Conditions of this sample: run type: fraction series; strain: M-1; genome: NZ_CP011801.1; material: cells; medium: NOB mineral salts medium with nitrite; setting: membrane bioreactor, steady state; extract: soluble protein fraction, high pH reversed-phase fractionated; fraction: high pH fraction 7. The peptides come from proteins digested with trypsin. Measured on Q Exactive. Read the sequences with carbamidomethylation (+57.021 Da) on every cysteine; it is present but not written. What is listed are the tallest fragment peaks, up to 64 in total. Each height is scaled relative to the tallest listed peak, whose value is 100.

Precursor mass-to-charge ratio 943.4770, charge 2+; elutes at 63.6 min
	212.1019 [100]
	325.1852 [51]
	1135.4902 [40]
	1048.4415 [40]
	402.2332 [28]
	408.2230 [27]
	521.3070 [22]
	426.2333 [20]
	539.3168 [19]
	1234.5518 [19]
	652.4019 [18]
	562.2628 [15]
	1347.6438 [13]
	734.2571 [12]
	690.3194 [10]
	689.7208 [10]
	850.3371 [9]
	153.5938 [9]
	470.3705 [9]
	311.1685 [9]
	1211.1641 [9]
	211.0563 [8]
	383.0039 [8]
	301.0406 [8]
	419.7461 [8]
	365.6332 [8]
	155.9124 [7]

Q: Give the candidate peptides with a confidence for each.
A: PNITLLVSPTCGACPSAK [0.99]

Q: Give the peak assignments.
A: 212.1019 b2, 325.1852 b3, 402.2332 y4, 408.2230 b4-H2O, 426.2333 b4, 521.3070 b5-H2O, 539.3168 b5, 562.2628 y5, 652.4019 b6, 690.3194 y7, 1048.4415 y10, 1135.4902 y11, 1234.5518 y12, 1347.6438 y13

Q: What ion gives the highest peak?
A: m/z 212.1019 = b2; the first 2 residues (PN), charge 1+.

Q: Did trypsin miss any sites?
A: Missed cleavages: none.

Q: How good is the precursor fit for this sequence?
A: Against the calculated m/z of 943.4792, the error is -2.3 ppm.

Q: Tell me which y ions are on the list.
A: y4, y5, y7, y10, y11, y12 and y13.